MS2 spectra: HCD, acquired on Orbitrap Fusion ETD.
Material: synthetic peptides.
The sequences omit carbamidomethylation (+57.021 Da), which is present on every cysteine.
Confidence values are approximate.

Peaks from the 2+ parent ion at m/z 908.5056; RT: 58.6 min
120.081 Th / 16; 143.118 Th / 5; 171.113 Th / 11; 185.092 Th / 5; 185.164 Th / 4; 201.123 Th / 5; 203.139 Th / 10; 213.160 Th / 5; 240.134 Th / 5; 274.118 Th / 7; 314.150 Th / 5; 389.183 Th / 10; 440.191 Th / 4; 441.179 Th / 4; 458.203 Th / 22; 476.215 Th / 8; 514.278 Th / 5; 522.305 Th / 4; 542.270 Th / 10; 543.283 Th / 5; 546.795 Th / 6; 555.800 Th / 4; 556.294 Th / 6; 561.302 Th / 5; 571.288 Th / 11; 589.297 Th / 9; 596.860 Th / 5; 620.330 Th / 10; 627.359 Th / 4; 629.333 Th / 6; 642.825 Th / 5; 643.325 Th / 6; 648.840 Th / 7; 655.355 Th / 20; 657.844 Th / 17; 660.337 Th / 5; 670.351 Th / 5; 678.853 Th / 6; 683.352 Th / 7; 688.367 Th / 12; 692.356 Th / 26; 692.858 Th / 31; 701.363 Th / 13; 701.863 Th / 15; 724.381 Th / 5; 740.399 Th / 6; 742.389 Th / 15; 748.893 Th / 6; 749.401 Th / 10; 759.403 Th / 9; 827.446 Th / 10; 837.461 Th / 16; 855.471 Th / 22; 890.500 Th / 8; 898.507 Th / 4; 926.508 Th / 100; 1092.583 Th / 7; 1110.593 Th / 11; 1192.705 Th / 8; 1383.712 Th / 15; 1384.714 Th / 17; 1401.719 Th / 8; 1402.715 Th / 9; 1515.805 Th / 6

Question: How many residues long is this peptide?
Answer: Length: 18 residues.

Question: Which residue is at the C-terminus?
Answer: Leucine or isoleucine, i.e. L/I.

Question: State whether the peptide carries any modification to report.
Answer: No modifications to list.

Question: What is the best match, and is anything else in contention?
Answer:
- VSFAHLSLAPSFGSLVAL, probability 0.99

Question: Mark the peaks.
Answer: {"120.081": "imm(F)", "143.118": "int(VA-CO)", "171.113": "int(VA)", "185.092": "int(PS)", "185.164": "int(LV-CO)", "201.123": "int(LS)", "203.139": "y2", "213.160": "int(LV)", "389.183": "int(PSFG)", "476.215": "int(PSFGS)", "514.278": "a5", "542.270": "b5", "543.283": "b5 13C", "546.795": "b11-H2O++", "555.800": "b11++", "589.297": "int(PSFGSL)", "620.330": "b12-H2O++", "627.359": "a6", "629.333": "b12++", "648.840": "b13-H2O++", "655.355": "b6", "657.844": "b13++", "692.356": "b14-H2O++", "692.858": "b14-H2O++ 13C", "701.363": "b14++", "701.863": "b14++ 13C", "724.381": "b7-H2O", "742.389": "b7", "748.893": "b15-H2O++", "749.401": "b15-H2O++ 13C", "837.461": "b8-H2O", "855.471": "b8", "890.500": "y9", "898.507": "a9", "926.508": "b9", "1092.583": "b11-H2O", "1110.593": "b11", "1383.712": "b14-H2O", "1384.714": "b14-H2O 13C", "1401.719": "b14", "1402.715": "b14 13C"}

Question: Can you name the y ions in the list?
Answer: y2 and y9.